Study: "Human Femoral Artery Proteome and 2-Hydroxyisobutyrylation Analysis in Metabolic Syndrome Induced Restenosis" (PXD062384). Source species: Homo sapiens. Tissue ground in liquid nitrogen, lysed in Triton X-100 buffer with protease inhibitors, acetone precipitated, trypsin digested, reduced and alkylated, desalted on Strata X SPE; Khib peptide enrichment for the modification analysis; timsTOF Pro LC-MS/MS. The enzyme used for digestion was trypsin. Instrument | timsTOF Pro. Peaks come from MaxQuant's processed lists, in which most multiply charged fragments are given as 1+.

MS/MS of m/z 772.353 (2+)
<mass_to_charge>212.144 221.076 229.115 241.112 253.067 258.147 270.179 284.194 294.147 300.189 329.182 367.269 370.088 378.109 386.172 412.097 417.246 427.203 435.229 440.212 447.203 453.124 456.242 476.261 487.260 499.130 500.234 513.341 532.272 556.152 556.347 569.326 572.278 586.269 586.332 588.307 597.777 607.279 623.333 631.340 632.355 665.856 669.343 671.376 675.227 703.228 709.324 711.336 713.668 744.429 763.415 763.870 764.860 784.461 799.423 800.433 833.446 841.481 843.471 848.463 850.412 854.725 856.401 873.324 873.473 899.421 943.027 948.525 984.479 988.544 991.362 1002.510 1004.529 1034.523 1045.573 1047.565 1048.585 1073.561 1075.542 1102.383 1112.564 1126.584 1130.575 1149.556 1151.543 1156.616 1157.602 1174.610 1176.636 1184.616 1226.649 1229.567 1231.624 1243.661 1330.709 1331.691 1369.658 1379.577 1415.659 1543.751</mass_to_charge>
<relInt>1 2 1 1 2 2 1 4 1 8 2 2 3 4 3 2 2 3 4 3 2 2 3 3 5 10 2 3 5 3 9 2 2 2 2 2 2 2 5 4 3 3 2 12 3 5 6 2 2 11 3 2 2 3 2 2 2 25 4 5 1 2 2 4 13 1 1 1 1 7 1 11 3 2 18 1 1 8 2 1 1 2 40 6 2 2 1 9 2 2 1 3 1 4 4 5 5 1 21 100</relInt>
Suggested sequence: C[Cysteinyl]FEGFGIDGPAIAK (prob. 85%)
Modifications: cysteinylation on C1 | Theoretical neutral mass: 1542.6847 Da | Intensity explained: 22% | Cleavages seen: 7 of 13 | Precursor neutral mass: 1542.691 Da | Order taken from the database: C1-F2, G9-K14
Fragment annotation:
ion	m/z
b2	370.088
b3	499.130
b4	556.152
y6	556.347
y7	671.376
a5	675.227
b5	703.228
y8	784.461
y9	841.481
b7	873.324
y10	988.544
y11	1045.573
y12-H2O	1156.616
y12-NH3	1157.602
y12	1174.610
b13-H2O	1379.577